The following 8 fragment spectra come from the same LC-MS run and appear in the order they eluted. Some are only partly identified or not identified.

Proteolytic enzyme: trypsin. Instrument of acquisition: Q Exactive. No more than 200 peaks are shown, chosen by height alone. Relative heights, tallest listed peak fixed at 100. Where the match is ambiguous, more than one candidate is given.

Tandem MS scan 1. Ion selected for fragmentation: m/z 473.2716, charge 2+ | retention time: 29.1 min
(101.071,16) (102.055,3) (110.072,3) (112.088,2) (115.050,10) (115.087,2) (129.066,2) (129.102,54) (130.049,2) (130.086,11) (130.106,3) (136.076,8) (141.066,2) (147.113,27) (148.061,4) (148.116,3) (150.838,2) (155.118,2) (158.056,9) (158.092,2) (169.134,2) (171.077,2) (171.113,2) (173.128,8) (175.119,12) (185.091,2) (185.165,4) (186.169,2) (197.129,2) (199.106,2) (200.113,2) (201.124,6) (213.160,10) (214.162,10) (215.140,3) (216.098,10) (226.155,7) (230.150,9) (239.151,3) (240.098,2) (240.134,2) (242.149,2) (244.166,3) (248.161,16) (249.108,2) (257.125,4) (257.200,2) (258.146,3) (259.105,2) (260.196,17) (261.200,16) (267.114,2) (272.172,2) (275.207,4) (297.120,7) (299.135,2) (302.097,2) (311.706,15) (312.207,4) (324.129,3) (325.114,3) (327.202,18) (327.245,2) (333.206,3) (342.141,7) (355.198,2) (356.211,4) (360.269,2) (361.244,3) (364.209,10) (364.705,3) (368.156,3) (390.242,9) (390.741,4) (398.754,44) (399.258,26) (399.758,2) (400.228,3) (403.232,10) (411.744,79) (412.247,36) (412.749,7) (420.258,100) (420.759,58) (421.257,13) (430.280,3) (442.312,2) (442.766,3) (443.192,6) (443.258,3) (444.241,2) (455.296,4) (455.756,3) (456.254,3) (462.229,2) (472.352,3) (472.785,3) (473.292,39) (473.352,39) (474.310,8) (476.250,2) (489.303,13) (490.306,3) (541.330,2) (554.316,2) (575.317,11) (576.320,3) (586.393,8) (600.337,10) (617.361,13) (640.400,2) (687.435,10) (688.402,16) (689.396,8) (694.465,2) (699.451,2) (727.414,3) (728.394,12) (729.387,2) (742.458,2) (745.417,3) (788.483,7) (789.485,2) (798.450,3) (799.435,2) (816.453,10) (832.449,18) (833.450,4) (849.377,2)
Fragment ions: 147.113: y1 +K, 248.161: y2 +T, 361.244: y3 +I, 489.303: y5 +GA, 617.361: y6 +Q, 745.417: y7 +Q, 832.449: y8 +S, 201.124: b2 +LS, 799.435: b8, 129.102: y1-H2O, 130.086: y1-NH3, 230.150: y2-H2O, 600.337: y6-NH3, 727.414: y7-H2O, 728.394: y7-NH3, 364.209: y7-H2O²⁺, 173.128: a2, 101.071: Q immonium, 130.106: y1-H2O iso1, 148.116: y1 iso1, 490.306: y5 iso1, 833.450: y8 iso1
Ranked matches:
* LSQQGAITK (confidence 95%)
Mods: none; Formula: C40H72N12O14; Intensity explained: 22%; Precursor neutral mass: 944.529 Da

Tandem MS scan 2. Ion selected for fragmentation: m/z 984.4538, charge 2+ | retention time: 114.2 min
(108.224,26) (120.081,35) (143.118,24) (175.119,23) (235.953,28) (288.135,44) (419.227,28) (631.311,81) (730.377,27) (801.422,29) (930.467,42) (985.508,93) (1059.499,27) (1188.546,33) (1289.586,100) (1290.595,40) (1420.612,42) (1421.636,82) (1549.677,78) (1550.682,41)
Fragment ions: none made
Ranked matches: no reliable match
Precursor neutral mass: 1966.893 Da

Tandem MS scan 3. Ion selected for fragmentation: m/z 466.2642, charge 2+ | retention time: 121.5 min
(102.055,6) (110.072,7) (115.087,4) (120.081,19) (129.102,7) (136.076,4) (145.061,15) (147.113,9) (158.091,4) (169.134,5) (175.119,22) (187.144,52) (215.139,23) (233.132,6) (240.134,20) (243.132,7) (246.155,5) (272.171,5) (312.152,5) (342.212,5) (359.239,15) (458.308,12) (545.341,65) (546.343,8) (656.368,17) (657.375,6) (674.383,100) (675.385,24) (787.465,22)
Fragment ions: none made
Ranked matches: unassigned
Precursor neutral mass: 930.514 Da

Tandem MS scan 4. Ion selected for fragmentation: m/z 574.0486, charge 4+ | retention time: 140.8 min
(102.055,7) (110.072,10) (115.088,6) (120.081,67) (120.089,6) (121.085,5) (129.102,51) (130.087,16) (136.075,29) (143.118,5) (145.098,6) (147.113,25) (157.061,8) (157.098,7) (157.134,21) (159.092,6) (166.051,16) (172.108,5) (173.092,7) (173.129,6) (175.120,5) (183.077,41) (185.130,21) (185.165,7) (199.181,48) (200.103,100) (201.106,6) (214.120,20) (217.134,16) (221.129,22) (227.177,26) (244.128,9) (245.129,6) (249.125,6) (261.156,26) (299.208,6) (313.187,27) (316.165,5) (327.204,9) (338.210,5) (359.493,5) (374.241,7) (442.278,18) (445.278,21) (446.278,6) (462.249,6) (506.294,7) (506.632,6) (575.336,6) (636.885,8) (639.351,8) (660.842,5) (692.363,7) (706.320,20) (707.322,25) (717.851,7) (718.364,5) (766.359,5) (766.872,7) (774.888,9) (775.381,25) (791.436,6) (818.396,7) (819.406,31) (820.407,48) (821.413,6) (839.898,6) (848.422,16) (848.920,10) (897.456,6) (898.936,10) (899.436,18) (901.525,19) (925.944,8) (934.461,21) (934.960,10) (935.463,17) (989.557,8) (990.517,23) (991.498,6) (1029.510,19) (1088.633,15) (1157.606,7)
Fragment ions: none made
Ranked matches: not identified
Precursor neutral mass: 2292.165 Da

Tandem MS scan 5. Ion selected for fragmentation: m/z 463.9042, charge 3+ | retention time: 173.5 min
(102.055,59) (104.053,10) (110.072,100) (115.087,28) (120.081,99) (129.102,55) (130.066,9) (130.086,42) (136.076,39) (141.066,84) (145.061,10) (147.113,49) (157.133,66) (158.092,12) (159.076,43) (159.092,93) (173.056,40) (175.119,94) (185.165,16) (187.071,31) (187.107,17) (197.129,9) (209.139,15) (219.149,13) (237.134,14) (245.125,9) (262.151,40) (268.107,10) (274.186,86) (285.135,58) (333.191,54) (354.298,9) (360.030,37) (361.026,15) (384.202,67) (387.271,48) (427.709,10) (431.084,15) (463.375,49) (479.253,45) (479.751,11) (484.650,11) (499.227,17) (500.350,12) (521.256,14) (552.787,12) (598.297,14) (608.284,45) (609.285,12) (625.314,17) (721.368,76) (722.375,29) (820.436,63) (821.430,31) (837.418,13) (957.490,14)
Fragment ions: 147.113: y1 +K, 333.191: y2 +W, 521.256: y4 +GM, 608.284: y5 +S, 721.368: y6 +L, 820.436: y7 +V, 957.490: y8 +H, 479.253: y8²⁺, 552.787: y9²⁺ +F, 187.071: b2 +AD, 129.102: y1-H2O, 130.086: y1-NH3, 159.076: a2, 145.061: int(SG), 209.139: int(HV-CO), 237.134: int(HV), 285.135: int(FH), 384.202: int(VFH), 499.227: int(DVFH), 104.053: M immonium, 110.072: H immonium, 120.081: F immonium, 159.092: W immonium, 479.751: y8²⁺ iso1, 609.285: y5 iso1, 722.375: y6 iso1
Ranked matches:
* ADVFHVLSGMWK (confidence 99%)
Mods: none; Formula: C65H96N16O16S; Intensity explained: 54%; Precursor neutral mass: 1388.691 Da

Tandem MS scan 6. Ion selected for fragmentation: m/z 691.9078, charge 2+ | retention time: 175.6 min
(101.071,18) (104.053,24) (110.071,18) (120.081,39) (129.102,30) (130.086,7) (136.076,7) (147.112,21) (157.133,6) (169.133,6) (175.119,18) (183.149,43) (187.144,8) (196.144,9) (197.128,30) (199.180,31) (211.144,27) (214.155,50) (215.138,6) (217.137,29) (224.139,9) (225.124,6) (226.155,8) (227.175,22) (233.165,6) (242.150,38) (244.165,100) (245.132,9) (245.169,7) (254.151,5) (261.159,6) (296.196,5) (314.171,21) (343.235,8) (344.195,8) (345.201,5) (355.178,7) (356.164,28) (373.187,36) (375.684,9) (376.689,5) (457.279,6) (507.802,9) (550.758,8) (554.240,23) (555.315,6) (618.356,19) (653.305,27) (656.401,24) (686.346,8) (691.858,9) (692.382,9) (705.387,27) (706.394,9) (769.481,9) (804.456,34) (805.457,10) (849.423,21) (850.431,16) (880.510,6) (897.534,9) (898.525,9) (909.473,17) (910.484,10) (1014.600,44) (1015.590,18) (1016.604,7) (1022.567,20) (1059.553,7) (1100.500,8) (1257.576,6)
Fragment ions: 147.112: y1 +K, 244.165: y2 +P, 343.235: y3 +V, 656.401: y6 +AEL, 769.481: y7 +I, 897.534: y8 +Q, 242.150: b2 +QL, 373.187: b3 +M, 129.102: y1-H2O, 130.086: y1-NH3, 226.155: y2-H2O, 880.510: y8-NH3, 224.139: b2-H2O, 225.124: b2-NH3, 355.178: b3-H2O, 356.164: b3-NH3, 909.473: b8-H2O, 1022.567: b9-H2O, 101.071: a1, 214.155: a2, 314.171: int(IAE), 104.053: M immonium, 245.169: y2 iso1, 910.484: b8-H2O iso1
Ranked matches:
* QLMIQIAELVPK (confidence 99%)
Mods: none; Formula: C63H111N15O17S; Intensity explained: 42%; Precursor neutral mass: 1381.801 Da

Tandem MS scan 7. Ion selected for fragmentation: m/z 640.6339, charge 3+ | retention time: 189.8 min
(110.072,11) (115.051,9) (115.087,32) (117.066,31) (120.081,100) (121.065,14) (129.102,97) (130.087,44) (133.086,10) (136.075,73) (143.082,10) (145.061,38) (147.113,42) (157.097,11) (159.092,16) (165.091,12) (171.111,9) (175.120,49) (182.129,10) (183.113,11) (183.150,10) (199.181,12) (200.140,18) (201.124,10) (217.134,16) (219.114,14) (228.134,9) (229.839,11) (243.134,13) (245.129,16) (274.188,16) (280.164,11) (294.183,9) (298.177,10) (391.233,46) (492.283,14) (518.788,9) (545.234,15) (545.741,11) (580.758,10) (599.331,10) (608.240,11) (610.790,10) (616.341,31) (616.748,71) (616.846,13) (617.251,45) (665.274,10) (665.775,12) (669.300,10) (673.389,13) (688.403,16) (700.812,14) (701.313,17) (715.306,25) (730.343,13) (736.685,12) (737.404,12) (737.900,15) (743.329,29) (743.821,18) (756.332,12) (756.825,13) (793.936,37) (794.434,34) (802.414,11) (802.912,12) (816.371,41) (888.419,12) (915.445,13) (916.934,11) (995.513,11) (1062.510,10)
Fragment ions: none made
Ranked matches: no peptide assigned
Precursor neutral mass: 1918.880 Da

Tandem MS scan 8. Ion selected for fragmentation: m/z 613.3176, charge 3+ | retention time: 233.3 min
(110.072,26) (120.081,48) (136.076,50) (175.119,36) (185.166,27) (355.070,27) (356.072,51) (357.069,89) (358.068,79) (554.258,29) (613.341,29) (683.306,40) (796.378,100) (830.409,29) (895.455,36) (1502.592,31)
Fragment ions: 175.119: y1 +R, 554.258: y4 +SYE, 683.306: y5 +E, 796.378: y6 +L, 895.455: y7 +V, 830.409: b8, 136.076: Y immonium
Ranked matches:
* C[Carbamidomethyl]LATELAALVLESYER (confidence 90%)
Mods: carbamidomethylation on C1; Formula: C80H132N20O27S; Intensity explained: 44%; Precursor neutral mass: 1836.931 Da